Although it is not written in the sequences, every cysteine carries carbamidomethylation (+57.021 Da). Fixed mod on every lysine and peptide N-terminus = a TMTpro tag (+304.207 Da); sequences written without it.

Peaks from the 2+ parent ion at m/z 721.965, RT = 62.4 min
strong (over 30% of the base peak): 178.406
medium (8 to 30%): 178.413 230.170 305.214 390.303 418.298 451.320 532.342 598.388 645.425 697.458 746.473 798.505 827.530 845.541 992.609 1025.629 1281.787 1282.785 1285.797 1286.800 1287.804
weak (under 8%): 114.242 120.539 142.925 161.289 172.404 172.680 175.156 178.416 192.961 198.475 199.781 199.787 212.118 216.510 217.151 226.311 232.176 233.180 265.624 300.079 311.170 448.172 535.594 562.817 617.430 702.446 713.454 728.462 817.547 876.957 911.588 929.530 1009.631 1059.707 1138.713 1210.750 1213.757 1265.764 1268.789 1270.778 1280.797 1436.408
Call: INLTVFK
Est. probability: 99%
PTMs: only the fixed ones | Formula: C56[13C]14H117N11[15N]4O16 | Calculated mass: 1441.9154 Da | Intensity explained: 44% | Bonds covered: 6 of 6 | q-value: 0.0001 | Neutral mass: 1441.915 Da | Order not fixed by the main ion series: none
Explained peaks: 305.21 [tag ion] | 390.30 [a1] | 418.30 [b1] | 451.32 [y1] | 532.34 [b2] | 598.39 [y2] | 617.43 [a3] | 645.43 [b3] | 697.46 [y3] | 713.45 [prec-NH3^2+] | 728.46 [b4-H2O] | 746.47 [b4] | 798.51 [y4] | 817.55 [a5] | 827.53 [b5-H2O] | 845.54 [b5] | 911.59 [y5] | 992.61 [b6] | 1025.63 [y6]

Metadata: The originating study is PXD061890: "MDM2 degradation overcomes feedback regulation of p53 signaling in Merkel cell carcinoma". Source species: Homo sapiens. Cells lysed in 8 M urea/EPPS, reduced (TCEP), alkylated (iodoacetamide), methanol-chloroform precipitated, trypsin digested, TMT labelled and fractionated; analysed on Orbitrap Fusion Lumos. Digestion enzyme: trypsin. Mass spectrometer Orbitrap Fusion Lumos, fragmentation HCD.